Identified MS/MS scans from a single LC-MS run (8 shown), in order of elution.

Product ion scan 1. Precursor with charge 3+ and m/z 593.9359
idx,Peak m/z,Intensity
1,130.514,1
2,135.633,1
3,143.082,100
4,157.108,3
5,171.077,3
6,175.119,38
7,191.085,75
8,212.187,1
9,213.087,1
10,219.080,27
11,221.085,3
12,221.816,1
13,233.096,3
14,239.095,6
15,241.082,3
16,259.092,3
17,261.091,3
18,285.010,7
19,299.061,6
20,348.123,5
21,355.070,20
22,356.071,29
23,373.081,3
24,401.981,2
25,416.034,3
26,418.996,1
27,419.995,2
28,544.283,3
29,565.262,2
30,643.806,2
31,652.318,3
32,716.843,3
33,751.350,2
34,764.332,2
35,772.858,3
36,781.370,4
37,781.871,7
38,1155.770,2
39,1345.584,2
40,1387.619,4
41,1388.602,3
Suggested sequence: SMEETDEEREVNRR
Confidence in the match: 0.90
Peak assignments: y1+ 175.12, y8++ 544.28, y10++ 652.32, y11++ 716.84, y12++ 781.37, b2+ 219.08, b3+ 348.12, y1-H2O+ 157.11, y10-NH3++ 643.81, y12-NH3++ 772.86, a2+ 191.09, internal ME-CO 233.10, internal EE-H2O 241.08, internal EE 259.09, internal ME 261.09, y12++ iso1 781.87

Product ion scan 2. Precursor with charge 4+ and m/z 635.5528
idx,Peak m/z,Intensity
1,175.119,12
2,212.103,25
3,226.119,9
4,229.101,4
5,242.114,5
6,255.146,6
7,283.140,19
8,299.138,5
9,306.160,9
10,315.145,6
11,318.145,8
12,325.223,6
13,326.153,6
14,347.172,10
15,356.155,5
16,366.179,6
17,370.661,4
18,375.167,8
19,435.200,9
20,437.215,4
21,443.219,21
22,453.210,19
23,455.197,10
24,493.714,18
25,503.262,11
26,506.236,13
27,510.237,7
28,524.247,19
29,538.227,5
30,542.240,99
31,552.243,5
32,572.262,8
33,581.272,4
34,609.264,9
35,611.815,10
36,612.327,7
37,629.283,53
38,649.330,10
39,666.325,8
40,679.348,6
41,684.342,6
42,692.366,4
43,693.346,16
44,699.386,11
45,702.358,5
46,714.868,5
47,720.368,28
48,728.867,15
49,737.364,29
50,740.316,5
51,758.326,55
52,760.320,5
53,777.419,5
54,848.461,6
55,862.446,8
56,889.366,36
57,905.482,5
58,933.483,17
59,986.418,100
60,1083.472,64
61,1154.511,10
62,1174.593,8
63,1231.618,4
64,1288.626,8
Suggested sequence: APGGPGSPVKGPGYYAPPMEGEHMR
Confidence in the match: 0.95
Peak assignments: y1+ 175.12, y2+ 306.16, y3+ 443.22, y4+ 572.26, y5+ 629.28, y5++ 315.15, y6+ 758.33, y7+ 889.37, y8+ 986.42, y8++ 493.71, y9+ 1083.47, y9++ 542.24, y10+ 1154.51, b3+ 226.12, b4+ 283.14, b6+ 437.22, b7+ 524.25, b9+ 720.37, b10+ 848.46, b11+ 905.48, b14++ 611.82, b15++ 693.35, b16++ 728.87, y6-H2O+ 740.32, y6-H2O++ 370.66, y13-H2O++ 760.32, b7-H2O+ 506.24, b9-H2O+ 702.36, b15-H2O++ 684.34, a4+ 255.15, internal PGG 212.10, internal PM 229.10, internal PGS 242.11, internal GPGS 299.14, internal PGY 318.15, internal PVK 325.22, internal PPM 326.15, internal PGGPG 366.18, internal GPGY 375.17, internal PGGPGS 453.21, internal PPME 455.20, internal PGYYA 552.24

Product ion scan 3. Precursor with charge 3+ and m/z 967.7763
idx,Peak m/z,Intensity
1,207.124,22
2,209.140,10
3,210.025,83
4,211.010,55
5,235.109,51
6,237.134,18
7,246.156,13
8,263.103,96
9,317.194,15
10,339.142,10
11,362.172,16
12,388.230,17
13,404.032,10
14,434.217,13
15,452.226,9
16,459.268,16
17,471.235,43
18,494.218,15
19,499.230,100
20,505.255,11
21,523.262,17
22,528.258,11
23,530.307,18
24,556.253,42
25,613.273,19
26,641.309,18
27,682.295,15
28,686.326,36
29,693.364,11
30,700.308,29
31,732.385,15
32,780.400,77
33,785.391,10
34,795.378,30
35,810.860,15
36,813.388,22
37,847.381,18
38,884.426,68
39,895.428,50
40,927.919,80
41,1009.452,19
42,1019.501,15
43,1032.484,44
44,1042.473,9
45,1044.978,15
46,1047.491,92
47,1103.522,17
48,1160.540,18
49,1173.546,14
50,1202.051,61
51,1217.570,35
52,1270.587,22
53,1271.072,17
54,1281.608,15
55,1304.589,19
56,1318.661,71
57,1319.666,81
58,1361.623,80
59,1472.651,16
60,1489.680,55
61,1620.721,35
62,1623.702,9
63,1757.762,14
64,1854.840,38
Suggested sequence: DFVHGGSIAYPHMQGSGGAHDSYAAAAAR
Confidence in the match: 0.99
Peak assignments: y2+ 246.16, y3+ 317.19, y4+ 388.23, y5+ 459.27, y6+ 530.31, y7+ 693.36, y8+ 780.40, y9+ 895.43, y10+ 1032.48, y11+ 1103.52, y12+ 1160.54, y13+ 1217.57, y14+ 1304.59, y15+ 1361.62, y16+ 1489.68, y17+ 1620.72, y17++ 810.86, y18+ 1757.76, y19+ 1854.84, y19++ 927.92, y20++ 1009.45, y21++ 1044.98, y24++ 1173.55, y25++ 1202.05, y26++ 1270.59, b2+ 263.10, b3+ 362.17, b4+ 499.23, b5+ 556.25, b6+ 613.27, b7+ 700.31, b8+ 813.39, b9+ 884.43, b10+ 1047.49, b12+ 1281.61, b12++ 641.31, y16-NH3+ 1472.65, b7-H2O+ 682.30, b8-H2O+ 795.38, a2+ 235.11, a4+ 471.24, a5+ 528.26, a8+ 785.39, a10+ 1019.50, internal VH-CO 209.14, internal VH 237.13, internal HGGS 339.14, internal PHMQ 494.22

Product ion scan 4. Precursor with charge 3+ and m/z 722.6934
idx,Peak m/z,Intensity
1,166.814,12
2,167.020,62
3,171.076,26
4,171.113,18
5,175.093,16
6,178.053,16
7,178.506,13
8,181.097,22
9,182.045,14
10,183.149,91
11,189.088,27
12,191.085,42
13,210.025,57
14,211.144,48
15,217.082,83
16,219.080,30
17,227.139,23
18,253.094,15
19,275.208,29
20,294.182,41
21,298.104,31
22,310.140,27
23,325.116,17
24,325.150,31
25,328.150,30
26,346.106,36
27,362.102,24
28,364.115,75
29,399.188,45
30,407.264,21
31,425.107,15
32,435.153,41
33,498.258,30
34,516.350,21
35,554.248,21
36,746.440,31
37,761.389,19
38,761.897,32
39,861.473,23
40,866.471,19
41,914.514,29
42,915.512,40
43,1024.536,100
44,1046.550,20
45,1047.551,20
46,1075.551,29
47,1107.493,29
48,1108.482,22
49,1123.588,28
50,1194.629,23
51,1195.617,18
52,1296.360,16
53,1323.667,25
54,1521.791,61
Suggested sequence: TDM[+15.9949]APLPTEAVYDTEQLKK
Confidence in the match: 0.99
Peak assignments: y2+ 275.21, y4+ 516.35, y6+ 746.44, y7+ 861.47, y8+ 1024.54, y9+ 1123.59, y10+ 1194.63, y11+ 1323.67, y13+ 1521.79, y13++ 761.39, y15++ 866.47, b2+ 217.08, b3+ 364.12, b4+ 435.15, b3-H2O+ 346.11, a2+ 189.09, internal PTE-H2O 310.14, internal PTE 328.15, internal PTEA 399.19, internal PTEAV 498.26, y13++ iso1 761.90

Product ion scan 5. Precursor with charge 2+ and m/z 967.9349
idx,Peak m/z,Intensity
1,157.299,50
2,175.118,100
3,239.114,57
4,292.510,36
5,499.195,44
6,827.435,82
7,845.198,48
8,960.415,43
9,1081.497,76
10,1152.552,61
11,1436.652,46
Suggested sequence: HTMEHFAYNWVQTDR
Confidence in the match: 0.90
Peak assignments: y1+ 175.12, y8+ 1081.50, y9+ 1152.55, y11+ 1436.65, b2+ 239.11, b4+ 499.20

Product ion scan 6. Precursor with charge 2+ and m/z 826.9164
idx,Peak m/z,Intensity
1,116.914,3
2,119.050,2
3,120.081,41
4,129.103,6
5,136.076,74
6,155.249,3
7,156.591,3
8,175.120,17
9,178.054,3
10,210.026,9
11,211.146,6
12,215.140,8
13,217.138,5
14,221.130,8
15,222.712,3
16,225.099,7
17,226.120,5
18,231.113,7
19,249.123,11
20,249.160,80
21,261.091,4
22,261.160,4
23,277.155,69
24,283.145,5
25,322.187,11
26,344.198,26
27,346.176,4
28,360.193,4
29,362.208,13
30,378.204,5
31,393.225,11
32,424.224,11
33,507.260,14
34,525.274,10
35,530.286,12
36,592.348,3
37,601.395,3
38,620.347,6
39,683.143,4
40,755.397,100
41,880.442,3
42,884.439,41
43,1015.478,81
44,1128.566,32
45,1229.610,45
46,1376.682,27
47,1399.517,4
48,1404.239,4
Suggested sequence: YLFTLMEPQHAFR
Confidence in the match: 0.99
Peak assignments: y1+ 175.12, y2+ 322.19, y3+ 393.23, y4+ 530.29, y6+ 755.40, y6++ 378.20, y7+ 884.44, y8+ 1015.48, y9+ 1128.57, y10+ 1229.61, y11+ 1376.68, b2+ 277.16, b3+ 424.22, b4+ 525.27, b4-H2O+ 507.26, b5-H2O+ 620.35, a2+ 249.16, internal TL 215.14, internal FT-CO 221.13, internal PQ 226.12, internal FT-H2O 231.11, internal FT 249.12, internal ME 261.09, internal LF 261.16, internal LFT-H2O 344.20, internal LFT 362.21, immonium F 120.08, immonium Y 136.08

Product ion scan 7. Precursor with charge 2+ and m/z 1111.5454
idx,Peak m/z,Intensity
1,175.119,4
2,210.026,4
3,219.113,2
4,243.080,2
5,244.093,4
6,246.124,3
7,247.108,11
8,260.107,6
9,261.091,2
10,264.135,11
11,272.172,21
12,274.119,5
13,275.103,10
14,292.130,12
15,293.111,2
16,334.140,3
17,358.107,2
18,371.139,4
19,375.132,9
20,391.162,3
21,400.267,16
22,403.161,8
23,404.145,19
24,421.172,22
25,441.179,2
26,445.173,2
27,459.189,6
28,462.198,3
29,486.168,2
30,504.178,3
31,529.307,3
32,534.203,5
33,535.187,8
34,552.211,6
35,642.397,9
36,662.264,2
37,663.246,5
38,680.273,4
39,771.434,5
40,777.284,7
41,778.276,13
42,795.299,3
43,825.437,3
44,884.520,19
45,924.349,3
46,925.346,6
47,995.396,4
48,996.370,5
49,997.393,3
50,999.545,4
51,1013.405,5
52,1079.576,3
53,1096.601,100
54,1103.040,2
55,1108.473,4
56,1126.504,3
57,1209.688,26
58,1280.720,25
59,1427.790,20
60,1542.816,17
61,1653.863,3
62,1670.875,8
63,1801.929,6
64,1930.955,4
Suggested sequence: QYEMQDFALPDLELEKPR
Confidence in the match: 0.99
Peak assignments: y1+ 175.12, y2+ 272.17, y3+ 400.27, y4+ 529.31, y5+ 642.40, y6+ 771.43, y7+ 884.52, y8+ 999.55, y9+ 1096.60, y10+ 1209.69, y11+ 1280.72, y12+ 1427.79, y13+ 1542.82, y14+ 1670.88, y15+ 1801.93, y16+ 1930.96, b2+ 292.13, b3+ 421.17, b4+ 552.21, b5+ 680.27, b6+ 795.30, b8+ 1013.41, y9-NH3+ 1079.58, y14-NH3+ 1653.86, b2-H2O+ 274.12, b2-NH3+ 275.10, b3-H2O+ 403.16, b3-NH3+ 404.15, b4-H2O+ 534.20, b4-NH3+ 535.19, b5-H2O+ 662.26, b5-NH3+ 663.25, b6-H2O+ 777.28, b6-NH3+ 778.28, b7-H2O+ 924.35, b7-NH3+ 925.35, b8-H2O+ 995.40, b8-NH3+ 996.37, b9-H2O+ 1108.47, a2+ 264.14, p-NH3++ 1103.04, internal FA 219.11, internal EM-H2O 243.08, internal QD 244.09, internal MQ 260.11, internal EM 261.09, internal YE 293.11, internal DFA 334.14, internal MQD 375.13, internal QDF 391.16, internal QDFA 462.20, internal EMQD 504.18

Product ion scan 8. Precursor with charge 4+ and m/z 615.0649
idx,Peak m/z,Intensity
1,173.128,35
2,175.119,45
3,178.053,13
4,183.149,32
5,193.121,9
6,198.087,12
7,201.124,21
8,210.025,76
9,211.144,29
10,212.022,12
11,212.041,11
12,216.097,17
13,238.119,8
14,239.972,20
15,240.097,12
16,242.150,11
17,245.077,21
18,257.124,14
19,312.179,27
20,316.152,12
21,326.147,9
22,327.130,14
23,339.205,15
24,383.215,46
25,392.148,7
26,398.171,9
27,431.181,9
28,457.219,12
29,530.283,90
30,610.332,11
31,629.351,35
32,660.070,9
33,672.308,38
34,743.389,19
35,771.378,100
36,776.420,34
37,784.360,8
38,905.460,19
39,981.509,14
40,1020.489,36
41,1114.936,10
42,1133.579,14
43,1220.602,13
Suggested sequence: NTVHYGVPIQQSIDEFVFAHR
Confidence in the match: 0.99
Peak assignments: y1+ 175.12, y2+ 312.18, y3+ 383.22, y4+ 530.28, y5+ 629.35, y6+ 776.42, y7+ 905.46, y8+ 1020.49, y9+ 1133.58, y10+ 1220.60, b2+ 216.10, b6+ 672.31, b7+ 771.38, b9+ 981.51, b2-H2O+ 198.09, internal TV-CO 173.13, internal PI-CO 183.15, internal TV 201.12, internal PI 211.14, internal IQ 242.15, internal DE 245.08, internal QQ 257.12, internal SID 316.15, internal PIQ 339.21, internal DEF 392.15, internal VHYG 457.22

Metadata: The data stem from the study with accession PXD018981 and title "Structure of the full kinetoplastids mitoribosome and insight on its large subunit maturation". Organisms in this study: Leishmania tarentolae and Trypanosoma cruzi cruzi. The enzyme used for digestion was trypsin. MS/MS acquired on Q Exactive.